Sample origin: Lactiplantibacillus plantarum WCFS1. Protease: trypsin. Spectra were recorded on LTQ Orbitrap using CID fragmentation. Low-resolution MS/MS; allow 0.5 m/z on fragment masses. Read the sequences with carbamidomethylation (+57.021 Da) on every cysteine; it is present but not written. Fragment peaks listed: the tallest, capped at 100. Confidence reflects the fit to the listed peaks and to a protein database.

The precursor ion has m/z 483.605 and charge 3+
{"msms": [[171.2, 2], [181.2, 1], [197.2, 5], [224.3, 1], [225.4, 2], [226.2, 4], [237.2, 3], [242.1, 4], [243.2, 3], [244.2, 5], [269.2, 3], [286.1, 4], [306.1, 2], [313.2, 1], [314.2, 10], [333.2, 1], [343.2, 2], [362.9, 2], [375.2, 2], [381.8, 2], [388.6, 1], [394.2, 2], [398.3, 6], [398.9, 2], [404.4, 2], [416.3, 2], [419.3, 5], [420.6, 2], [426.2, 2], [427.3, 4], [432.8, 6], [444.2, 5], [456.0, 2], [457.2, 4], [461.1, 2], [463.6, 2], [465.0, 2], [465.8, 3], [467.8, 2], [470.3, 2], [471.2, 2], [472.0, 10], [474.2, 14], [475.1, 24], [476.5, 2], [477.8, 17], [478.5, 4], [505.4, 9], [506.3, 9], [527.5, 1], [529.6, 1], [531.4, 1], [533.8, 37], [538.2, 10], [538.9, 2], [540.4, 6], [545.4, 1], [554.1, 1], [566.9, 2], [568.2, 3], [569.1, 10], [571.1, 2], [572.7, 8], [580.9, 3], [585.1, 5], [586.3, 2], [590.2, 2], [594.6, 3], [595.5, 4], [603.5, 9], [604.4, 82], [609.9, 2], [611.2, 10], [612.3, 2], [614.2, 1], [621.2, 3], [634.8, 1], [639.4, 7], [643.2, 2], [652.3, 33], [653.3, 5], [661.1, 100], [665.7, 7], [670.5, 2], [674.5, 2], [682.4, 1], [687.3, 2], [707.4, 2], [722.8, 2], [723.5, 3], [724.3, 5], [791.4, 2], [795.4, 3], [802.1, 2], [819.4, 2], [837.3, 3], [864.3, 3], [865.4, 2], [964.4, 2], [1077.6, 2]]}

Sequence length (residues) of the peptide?
13 residues in total.

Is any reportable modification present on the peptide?
The answer is no.

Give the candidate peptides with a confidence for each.
KIAGTNPKTYMPK
Certainty: secure

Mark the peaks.
b2 = 242.1, y2 = 244.2, y7^2+ = 432.8, p-H2O^3+ = 477.8, y4 or b10^2+ = 538.2, y9^2+ = 540.4, y10^2+ = 569.1, b11^2+ = 603.5, y11^2+ = 604.4, y5 = 639.4, b12^2+ = 652.3, y12^2+ = 661.1